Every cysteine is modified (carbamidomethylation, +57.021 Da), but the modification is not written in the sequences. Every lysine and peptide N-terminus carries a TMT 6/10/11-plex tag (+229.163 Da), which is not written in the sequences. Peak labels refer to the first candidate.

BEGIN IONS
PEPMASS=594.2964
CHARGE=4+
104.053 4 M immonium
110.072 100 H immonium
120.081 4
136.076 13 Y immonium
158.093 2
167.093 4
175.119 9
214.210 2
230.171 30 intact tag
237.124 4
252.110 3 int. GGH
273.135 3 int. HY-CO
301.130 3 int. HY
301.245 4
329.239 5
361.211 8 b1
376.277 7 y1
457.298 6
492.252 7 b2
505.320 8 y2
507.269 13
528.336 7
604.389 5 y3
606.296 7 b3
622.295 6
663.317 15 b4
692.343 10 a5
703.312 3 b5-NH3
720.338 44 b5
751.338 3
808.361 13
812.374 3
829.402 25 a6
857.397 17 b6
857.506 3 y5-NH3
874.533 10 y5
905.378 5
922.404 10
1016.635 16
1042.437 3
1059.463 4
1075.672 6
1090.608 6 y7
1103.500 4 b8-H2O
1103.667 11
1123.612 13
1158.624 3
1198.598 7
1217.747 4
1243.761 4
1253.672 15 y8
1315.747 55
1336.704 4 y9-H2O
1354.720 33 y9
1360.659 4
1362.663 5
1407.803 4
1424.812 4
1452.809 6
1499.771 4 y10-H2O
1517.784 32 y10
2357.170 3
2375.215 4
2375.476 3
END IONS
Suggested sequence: MMNGGHYTYSENRVEK
Confidence: confident
Not ruled out: -
Chemical formula: C96[13C]8H162N26[15N]2O31S2; Explained intensity: 62%; Bonds covered: 13 of 15; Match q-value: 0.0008; Protein match: Parkinson disease protein 7 (PARK7, Q99497); Organism: Homo sapiens; Precursor neutral mass: 2373.156 Da; Residues whose order the peaks leave open: S10-E11, N12-R13

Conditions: The sample was prepared from Homo sapiens. Sample conditions: strain: iPSC line with NKX2-1 GFP and SFTPC tdTomato reporters; material: iPSC-derived alveolar epithelial type 2 cells; genotype: doxycycline-inducible KRAS G12D in AAVS1; extract: whole proteome; tmt mix: doxycycline vs vehicle. The proteins underwent trypsin digestion. Tandem mass spectra were obtained on Q Exactive HF-X. Fragment peaks have been charge-reduced to 1+ wherever their charge could be determined.